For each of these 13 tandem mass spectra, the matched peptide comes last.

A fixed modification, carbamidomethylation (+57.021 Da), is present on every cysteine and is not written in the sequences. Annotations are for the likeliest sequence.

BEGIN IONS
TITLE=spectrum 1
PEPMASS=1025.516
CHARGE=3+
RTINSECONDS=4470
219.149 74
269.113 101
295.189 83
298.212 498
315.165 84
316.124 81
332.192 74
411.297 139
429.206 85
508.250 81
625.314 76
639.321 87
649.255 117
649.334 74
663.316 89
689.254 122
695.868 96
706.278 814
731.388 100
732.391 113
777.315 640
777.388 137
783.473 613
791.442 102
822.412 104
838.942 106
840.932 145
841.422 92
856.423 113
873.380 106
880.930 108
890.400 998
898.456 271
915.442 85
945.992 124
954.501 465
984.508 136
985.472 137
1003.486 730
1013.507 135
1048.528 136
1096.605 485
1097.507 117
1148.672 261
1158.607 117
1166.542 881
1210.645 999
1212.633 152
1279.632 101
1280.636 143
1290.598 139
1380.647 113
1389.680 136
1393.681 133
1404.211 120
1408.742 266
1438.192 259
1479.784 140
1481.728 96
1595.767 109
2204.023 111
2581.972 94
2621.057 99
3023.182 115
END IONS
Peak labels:
* 269.113 = y2
* 649.255 = y5
* 706.278 = y6
* 777.315 = y7
* 890.400 = y8
* 1003.486 = y9
* 1166.542 = y10
* 1279.632 = y11
* 1393.681 = y12
* 1097.507 = y20²⁺
* 1438.192 = y26²⁺
* 298.212 = b3
* 411.297 = b4
* 783.473 = b7
* 1096.605 = b10
* 1210.645 = b11
* 1408.742 = b13
* 1479.784 = b14
* 840.932 = b16²⁺
* 954.501 = b18²⁺
* 316.124 = y5-H2O²⁺
* 689.254 = y6-NH3
* 873.380 = y8-NH3
* 985.472 = y9-H2O
* 695.868 = b13-H2O²⁺
* 731.388 = b14-H2O²⁺
* 945.992 = b18-NH3²⁺
* 315.165 = internal SNL
* 429.206 = internal NSNL
* 1280.636 = y11 M+1
Putative peptide: VVVLESRPTDNPTANSNLYILAGHENSY as its M+1 isotope
P(correct): 0.90

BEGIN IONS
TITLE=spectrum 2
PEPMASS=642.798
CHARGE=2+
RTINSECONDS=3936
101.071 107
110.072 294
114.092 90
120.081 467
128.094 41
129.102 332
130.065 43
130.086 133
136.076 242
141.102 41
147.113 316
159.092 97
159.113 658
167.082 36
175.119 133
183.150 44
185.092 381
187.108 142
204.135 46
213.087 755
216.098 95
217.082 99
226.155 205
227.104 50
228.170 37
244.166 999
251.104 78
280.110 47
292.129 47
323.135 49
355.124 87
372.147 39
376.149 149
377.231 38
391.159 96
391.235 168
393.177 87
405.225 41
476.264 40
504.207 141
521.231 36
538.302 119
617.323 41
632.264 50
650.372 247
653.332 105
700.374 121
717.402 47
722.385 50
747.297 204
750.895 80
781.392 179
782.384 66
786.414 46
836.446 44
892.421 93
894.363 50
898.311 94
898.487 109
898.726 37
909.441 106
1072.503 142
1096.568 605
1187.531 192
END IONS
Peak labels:
* 147.113 = y1
* 244.166 = y2
* 391.235 = y3
* 538.302 = y4
* 653.332 = y5
* 781.392 = y6
* 909.441 = y7
* 1072.503 = y8
* 1187.531 = y9
* 213.087 = b2
* 376.149 = b3
* 504.207 = b4
* 632.264 = b5
* 747.297 = b6
* 894.363 = b7
* 129.102 = y1-H2O
* 130.086 = y1-NH3
* 226.155 = y2-H2O
* 892.421 = y7-NH3
* 185.092 = a2
* 292.129 = internal YQ
* 391.159 = internal QDF
* 101.071 = immonium Q
* 120.081 = immonium F
* 136.076 = immonium Y
Putative peptide: PDYQQDFFPK
P(correct): 0.99

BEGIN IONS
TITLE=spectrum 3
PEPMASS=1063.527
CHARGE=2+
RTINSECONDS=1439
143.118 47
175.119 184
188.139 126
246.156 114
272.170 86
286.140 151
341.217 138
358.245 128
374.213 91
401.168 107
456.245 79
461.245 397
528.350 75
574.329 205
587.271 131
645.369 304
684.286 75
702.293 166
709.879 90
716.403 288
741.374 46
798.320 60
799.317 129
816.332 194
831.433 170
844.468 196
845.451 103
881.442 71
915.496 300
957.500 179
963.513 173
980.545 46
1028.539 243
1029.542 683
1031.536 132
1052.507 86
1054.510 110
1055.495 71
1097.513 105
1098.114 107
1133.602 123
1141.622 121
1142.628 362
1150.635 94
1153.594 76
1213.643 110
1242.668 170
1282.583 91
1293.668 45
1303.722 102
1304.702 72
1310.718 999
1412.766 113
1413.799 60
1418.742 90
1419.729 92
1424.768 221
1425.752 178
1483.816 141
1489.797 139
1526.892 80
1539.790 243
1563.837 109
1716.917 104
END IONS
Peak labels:
* 175.119 = y1
* 246.156 = y2
* 374.213 = y3
* 461.245 = y4
* 574.329 = y5
* 645.369 = y6
* 716.403 = y7
* 844.468 = y8
* 915.496 = y9
* 1029.542 = y10
* 1142.628 = y11
* 1213.643 = y12
* 1310.718 = y13
* 1424.768 = y14
* 1539.790 = y15
* 587.271 = b5
* 702.293 = b6
* 816.332 = b7
* 1097.513 = b10
* 1282.583 = b12
* 1293.668 = y13-NH3
* 684.286 = b6-H2O
* 798.320 = b7-H2O
* 799.317 = b7-NH3
* 1054.510 = p-H2O²⁺
Putative peptide: (ac)-SDVDKDNPALNAQAALSQAR
P(correct): 0.99

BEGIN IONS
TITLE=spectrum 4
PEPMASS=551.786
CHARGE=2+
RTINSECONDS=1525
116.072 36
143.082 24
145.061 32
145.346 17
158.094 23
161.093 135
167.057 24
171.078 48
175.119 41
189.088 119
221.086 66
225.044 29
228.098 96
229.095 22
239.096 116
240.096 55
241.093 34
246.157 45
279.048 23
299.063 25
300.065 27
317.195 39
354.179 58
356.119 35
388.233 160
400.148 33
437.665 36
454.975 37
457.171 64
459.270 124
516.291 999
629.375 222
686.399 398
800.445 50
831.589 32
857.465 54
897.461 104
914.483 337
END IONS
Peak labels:
* 175.119 = y1
* 246.157 = y2
* 317.195 = y3
* 388.233 = y4
* 459.270 = y5
* 516.291 = y6
* 629.375 = y7
* 686.399 = y8
* 800.445 = y9
* 857.465 = y10
* 914.483 = y11
* 189.088 = b2
* 158.094 = y1-NH3
* 897.461 = y11-NH3
* 171.078 = b2-H2O
* 228.098 = b3-H2O
* 400.148 = b5-NH3
* 457.171 = b6-NH3
* 161.093 = a2
* 143.082 = internal AA
* 145.061 = internal SG
* 229.095 = internal GGN
Putative peptide: TSGGNGLGAAAAR
P(correct): 0.99

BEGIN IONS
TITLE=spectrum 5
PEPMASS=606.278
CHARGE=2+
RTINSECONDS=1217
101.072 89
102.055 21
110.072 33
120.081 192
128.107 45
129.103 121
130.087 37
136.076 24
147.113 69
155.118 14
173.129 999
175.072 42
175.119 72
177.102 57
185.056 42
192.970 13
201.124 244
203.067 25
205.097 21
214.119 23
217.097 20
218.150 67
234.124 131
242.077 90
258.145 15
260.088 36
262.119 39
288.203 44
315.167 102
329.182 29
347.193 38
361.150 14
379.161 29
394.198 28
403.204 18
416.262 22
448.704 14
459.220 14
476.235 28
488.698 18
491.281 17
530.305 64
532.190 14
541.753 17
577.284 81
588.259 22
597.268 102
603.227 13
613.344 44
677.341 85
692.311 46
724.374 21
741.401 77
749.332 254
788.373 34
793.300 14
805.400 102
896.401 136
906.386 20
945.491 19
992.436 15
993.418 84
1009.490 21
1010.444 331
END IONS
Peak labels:
* 147.113 = y1
* 218.150 = y2
* 347.193 = y3
* 476.235 = y4
* 577.284 = y5
* 692.311 = y6
* 749.332 = y7
* 896.401 = y8
* 448.704 = y8²⁺
* 1010.444 = y9
* 201.124 = b2
* 315.167 = b3
* 993.418 = b9
* 129.103 = y1-H2O
* 130.087 = y1-NH3
* 329.182 = y3-H2O
* 992.436 = y9-H2O
* 173.129 = a2
* 597.268 = p-NH3²⁺
* 177.102 = internal FG-CO
* 205.097 = internal FG
* 214.119 = internal VN
* 234.124 = internal NF-CO
* 262.119 = internal NF
* 102.055 = immonium E
* 120.081 = immonium F
Putative peptide: TVNFGDTEEAK as its M+1 isotope
P(correct): 0.90

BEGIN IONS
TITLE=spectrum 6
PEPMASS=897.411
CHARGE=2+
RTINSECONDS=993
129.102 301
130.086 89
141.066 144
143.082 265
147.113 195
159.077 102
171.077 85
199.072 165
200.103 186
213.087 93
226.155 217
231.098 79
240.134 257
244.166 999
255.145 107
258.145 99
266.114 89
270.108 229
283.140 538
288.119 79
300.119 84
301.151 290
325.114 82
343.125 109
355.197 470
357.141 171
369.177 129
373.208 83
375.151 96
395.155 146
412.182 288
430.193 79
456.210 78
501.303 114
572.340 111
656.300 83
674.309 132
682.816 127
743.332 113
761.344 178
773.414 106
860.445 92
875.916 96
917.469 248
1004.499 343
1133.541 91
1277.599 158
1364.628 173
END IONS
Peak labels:
* 147.113 = y1
* 244.166 = y2
* 373.208 = y3
* 501.303 = y4
* 572.340 = y5
* 773.414 = y7
* 860.445 = y8
* 917.469 = y9
* 1004.499 = y10
* 1133.541 = y11
* 1277.599 = y13
* 1364.628 = y14
* 682.816 = y14²⁺
* 143.082 = b1
* 200.103 = b2
* 301.151 = b3
* 430.193 = b4
* 129.102 = y1-H2O
* 130.086 = y1-NH3
* 226.155 = y2-H2O
* 355.197 = y3-H2O
* 674.309 = y14-NH3²⁺
* 283.140 = b3-H2O
* 412.182 = b4-H2O
* 141.066 = internal GT-H2O
* 159.077 = internal GT
* 213.087 = internal TE-H2O
* 231.098 = internal TE
* 240.134 = internal KE-H2O
* 258.145 = internal KE
* 270.108 = internal GTE-H2O
* 288.119 = internal GTE
* 375.151 = internal GTES
Putative peptide: (carb)-VGTESGSESGSSNAKEPK
P(correct): 0.99

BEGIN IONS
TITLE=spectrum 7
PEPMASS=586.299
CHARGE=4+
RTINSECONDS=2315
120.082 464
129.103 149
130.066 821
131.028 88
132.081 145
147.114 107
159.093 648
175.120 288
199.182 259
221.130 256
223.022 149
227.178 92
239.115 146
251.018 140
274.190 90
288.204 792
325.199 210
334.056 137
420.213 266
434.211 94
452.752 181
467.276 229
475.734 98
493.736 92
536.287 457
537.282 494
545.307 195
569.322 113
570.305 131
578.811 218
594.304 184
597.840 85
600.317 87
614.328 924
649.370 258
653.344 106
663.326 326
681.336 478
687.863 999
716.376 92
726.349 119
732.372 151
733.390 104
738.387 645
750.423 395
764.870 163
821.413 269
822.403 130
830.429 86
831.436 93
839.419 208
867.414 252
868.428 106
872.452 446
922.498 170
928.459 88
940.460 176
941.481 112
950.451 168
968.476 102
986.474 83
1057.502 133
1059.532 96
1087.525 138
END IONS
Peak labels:
* 175.120 = y1
* 288.204 = y2
* 545.307 = y4
* 872.452 = y7
* 578.811 = y9²⁺
* 614.328 = y10²⁺
* 687.863 = y11²⁺
* 738.387 = y12²⁺
* 325.199 = b3
* 537.282 = b5
* 594.304 = b6
* 681.336 = b7
* 867.414 = b8
* 434.211 = b8²⁺
* 663.326 = b7-H2O
* 950.451 = b9-H2O
* 475.734 = b9-H2O²⁺
* 653.344 = a7
* 839.419 = a8
* 120.082 = immonium F
* 159.093 = immonium W
Putative peptide: PARPDGSWTFAQRPTEQELR
P(correct): 0.99

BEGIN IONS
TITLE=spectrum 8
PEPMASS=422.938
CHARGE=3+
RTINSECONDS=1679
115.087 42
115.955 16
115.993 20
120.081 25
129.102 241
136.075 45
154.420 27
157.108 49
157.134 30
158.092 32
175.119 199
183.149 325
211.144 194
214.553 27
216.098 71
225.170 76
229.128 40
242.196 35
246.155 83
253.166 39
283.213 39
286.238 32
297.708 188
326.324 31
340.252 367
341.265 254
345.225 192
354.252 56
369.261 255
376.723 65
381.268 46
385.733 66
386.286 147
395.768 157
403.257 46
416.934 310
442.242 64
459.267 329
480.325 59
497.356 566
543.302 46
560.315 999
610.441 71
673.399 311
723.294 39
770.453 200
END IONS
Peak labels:
* 175.119 = y1
* 246.155 = y2
* 345.225 = y3
* 459.267 = y4
* 560.315 = y5
* 673.399 = y6
* 770.453 = y7
* 385.733 = y7²⁺
* 369.261 = b3
* 497.356 = b4
* 297.708 = b5²⁺
* 354.252 = b6²⁺
* 157.108 = y1-H2O
* 158.092 = y1-NH3
* 229.128 = y2-NH3
* 442.242 = y4-NH3
* 376.723 = y7-H2O²⁺
* 253.166 = b2-NH3
* 480.325 = b4-NH3
* 395.768 = b7-H2O²⁺
* 242.196 = a2
* 341.265 = a3
* 416.934 = p-H2O³⁺
* 183.149 = internal PL-CO
* 211.144 = internal PL
* 216.098 = internal TN
Putative peptide: RLVKPLTNVAR
P(correct): 0.99

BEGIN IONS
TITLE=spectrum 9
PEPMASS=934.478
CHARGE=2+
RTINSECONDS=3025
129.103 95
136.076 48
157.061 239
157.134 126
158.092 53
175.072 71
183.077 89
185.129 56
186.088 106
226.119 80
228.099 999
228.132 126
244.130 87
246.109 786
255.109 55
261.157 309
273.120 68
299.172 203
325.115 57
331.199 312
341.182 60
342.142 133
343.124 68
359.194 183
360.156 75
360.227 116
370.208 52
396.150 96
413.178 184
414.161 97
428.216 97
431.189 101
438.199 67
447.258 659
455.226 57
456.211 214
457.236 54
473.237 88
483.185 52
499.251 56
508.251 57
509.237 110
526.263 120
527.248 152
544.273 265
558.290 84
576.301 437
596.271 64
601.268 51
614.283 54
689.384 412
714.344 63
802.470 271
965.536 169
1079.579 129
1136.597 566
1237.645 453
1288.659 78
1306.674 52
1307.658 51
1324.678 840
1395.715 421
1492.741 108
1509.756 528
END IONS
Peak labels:
* 261.157 = y2
* 360.227 = y3
* 447.258 = y4
* 576.301 = y5
* 689.384 = y6
* 802.470 = y7
* 965.536 = y8
* 1079.579 = y9
* 1136.597 = y10
* 1237.645 = y11
* 1324.678 = y12
* 1395.715 = y13
* 1509.756 = y14
* 175.072 = b2
* 246.109 = b3
* 359.194 = b4
* 473.237 = b5
* 544.273 = b6
* 129.103 = y1-H2O
* 244.130 = y2-NH3
* 558.290 = y5-H2O
* 1306.674 = y12-H2O
* 1307.658 = y12-NH3
* 1492.741 = y14-NH3
* 157.061 = b2-H2O
* 228.099 = b3-H2O
* 341.182 = b4-H2O
* 455.226 = b5-H2O
* 456.211 = b5-NH3
* 526.263 = b6-H2O
* 527.248 = b6-NH3
* 614.283 = b7-NH3
* 714.344 = b8-H2O
* 331.199 = a4
* 157.134 = internal AI-CO
* 158.092 = internal NA-CO
* 185.129 = internal AI
* 186.088 = internal NA
* 255.109 = internal NAS-H2O
* 273.120 = internal NAS
* 299.172 = internal AIN
* 370.208 = internal AINA
* 136.076 = immonium Y
Putative peptide: SSAINASTGNYLLESVNK
P(correct): 0.99

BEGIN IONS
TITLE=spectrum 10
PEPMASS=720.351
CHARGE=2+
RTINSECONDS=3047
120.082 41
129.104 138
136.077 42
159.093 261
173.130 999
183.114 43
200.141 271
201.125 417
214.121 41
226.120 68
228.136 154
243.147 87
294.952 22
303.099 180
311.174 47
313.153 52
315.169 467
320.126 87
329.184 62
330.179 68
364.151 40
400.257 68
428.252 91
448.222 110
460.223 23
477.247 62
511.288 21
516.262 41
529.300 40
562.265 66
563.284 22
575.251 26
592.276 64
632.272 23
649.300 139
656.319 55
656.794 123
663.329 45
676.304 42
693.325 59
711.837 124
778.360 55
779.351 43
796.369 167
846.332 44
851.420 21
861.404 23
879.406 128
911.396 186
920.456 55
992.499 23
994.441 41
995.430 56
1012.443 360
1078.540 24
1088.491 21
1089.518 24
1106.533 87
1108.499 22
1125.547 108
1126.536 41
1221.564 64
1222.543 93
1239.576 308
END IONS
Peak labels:
* 320.126 = y2
* 448.222 = y3
* 562.265 = y4
* 649.300 = y5
* 796.369 = y6
* 911.396 = y7
* 1012.443 = y8
* 1239.576 = y10
* 201.125 = b2
* 315.169 = b3
* 428.252 = b4
* 529.300 = b5
* 632.272 = y5-NH3
* 778.360 = y6-H2O
* 994.441 = y8-H2O
* 1108.499 = y9-NH3
* 1221.564 = y10-H2O
* 1222.543 = y10-NH3
* 183.114 = b2-H2O
* 511.288 = b5-H2O
* 861.404 = b8-NH3
* 173.130 = a2
* 400.257 = a4
* 711.837 = p-NH3²⁺
* 200.141 = internal NL-CO
* 214.121 = internal VN
* 228.136 = internal NL
* 243.147 = internal NK
* 311.174 = internal NLT-H2O
* 329.184 = internal NLT
* 330.179 = internal SNK
* 364.151 = internal TDF
* 477.247 = internal FSNK
* 516.262 = internal SNKW
* 120.082 = immonium F
* 159.093 = immonium W
Putative peptide: TVNLTDFSNKWD
P(correct): 0.99

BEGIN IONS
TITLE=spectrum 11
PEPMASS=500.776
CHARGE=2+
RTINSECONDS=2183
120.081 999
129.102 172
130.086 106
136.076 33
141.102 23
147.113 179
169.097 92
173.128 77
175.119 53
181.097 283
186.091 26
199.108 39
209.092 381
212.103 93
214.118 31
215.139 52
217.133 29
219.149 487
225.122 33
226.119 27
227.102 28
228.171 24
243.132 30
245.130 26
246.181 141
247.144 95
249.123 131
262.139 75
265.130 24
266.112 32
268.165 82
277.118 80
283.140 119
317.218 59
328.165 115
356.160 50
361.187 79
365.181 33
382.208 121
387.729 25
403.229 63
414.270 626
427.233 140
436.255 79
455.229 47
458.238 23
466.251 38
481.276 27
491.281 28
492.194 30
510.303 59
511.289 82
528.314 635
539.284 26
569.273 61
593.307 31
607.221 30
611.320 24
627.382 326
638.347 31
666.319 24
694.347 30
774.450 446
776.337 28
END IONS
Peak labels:
* 147.113 = y1
* 246.181 = y2
* 317.218 = y3
* 414.270 = y4
* 528.314 = y5
* 627.382 = y6
* 774.450 = y7
* 387.729 = y7²⁺
* 436.255 = y8²⁺
* 227.102 = b2
* 129.102 = y1-H2O
* 130.086 = y1-NH3
* 228.171 = y2-H2O
* 511.289 = y5-NH3
* 209.092 = b2-H2O
* 356.160 = b3-H2O
* 455.229 = b4-H2O
* 569.273 = b5-H2O
* 666.319 = b6-H2O
* 199.108 = a2
* 141.102 = internal PA-CO
* 169.097 = internal PA
* 212.103 = internal NP
* 214.118 = internal VN
* 217.133 = internal PF-CO
* 219.149 = internal FV-CO
* 245.130 = internal PF
* 247.144 = internal FV
* 268.165 = internal PAV
* 283.140 = internal NPA
* 361.187 = internal FVN
* 382.208 = internal VNPA
* 458.238 = internal PFVN
* 120.081 = immonium F
Putative peptide: Q(deam)PFVNPAVK
P(correct): 0.99

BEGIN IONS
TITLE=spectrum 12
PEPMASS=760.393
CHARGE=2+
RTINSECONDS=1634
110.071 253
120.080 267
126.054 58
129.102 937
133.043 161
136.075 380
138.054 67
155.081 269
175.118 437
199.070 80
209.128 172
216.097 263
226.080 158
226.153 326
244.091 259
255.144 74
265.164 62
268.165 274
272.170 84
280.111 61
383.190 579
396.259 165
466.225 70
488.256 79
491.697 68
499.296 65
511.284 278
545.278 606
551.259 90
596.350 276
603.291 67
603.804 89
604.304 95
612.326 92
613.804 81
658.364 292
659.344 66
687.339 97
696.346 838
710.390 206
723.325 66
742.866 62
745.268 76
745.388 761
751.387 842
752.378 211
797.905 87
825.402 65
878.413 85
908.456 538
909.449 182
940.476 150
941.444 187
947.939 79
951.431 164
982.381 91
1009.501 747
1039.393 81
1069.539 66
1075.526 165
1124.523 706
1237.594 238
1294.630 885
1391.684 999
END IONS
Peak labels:
* 175.118 = y1
* 488.256 = y6
* 545.278 = y7
* 658.364 = y8
* 745.388 = y9
* 908.456 = y10
* 1009.501 = y11
* 1124.523 = y12
* 1237.594 = y13
* 1294.630 = y14
* 1391.684 = y15
* 696.346 = y15²⁺
* 226.153 = b2
* 396.259 = b4
* 511.284 = b5
* 612.326 = b6
* 687.339 = y15-H2O²⁺
* 209.128 = b2-NH3
* 265.164 = b3-H2O
* 751.387 = p-H2O²⁺
* 155.081 = internal PG
* 268.165 = internal PGL
* 383.190 = internal PGLD
* 136.075 = immonium Y
Putative peptide: KPGLDTYSLGGGGAAR
P(correct): 0.99

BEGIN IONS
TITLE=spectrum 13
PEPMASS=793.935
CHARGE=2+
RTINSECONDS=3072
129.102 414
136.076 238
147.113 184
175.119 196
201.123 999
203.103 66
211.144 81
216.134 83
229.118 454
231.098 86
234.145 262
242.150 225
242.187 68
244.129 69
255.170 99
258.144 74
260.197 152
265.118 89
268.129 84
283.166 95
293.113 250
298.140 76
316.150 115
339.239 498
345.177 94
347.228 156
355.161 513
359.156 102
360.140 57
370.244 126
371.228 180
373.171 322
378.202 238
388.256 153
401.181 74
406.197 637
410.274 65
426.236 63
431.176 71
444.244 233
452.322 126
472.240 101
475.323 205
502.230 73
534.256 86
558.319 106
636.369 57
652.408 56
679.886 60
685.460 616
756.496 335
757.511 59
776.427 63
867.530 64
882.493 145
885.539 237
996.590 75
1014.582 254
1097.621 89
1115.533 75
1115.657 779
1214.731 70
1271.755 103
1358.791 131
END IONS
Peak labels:
* 147.113 = y1
* 234.145 = y2
* 347.228 = y3
* 475.323 = y4
* 685.460 = y6
* 756.496 = y7
* 885.539 = y8
* 1014.582 = y9
* 558.319 = y10²⁺
* 636.369 = y12²⁺
* 679.886 = y13²⁺
* 229.118 = b2
* 316.150 = b3
* 373.171 = b4
* 472.240 = b5
* 129.102 = y1-H2O
* 216.134 = y2-H2O
* 867.530 = y8-H2O
* 1097.621 = y10-H2O
* 298.140 = b3-H2O
* 355.161 = b4-H2O
* 201.123 = a2
* 345.177 = a4
* 444.244 = a5
* 203.103 = internal TE-CO
* 211.144 = internal PL
* 231.098 = internal TE
* 242.187 = internal LK
* 244.129 = internal SGV
* 258.144 = internal LSG
* 339.239 = internal PLK
* 360.140 = internal TEE
* 410.274 = internal APLK
* 431.176 = internal TEEA
* 452.322 = internal PLKL
Putative peptide: DLSGVTEEAPLKLSK
P(correct): 0.99

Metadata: In terms of species, the sample is from Homo sapiens. Method used for fragmentation: HCD.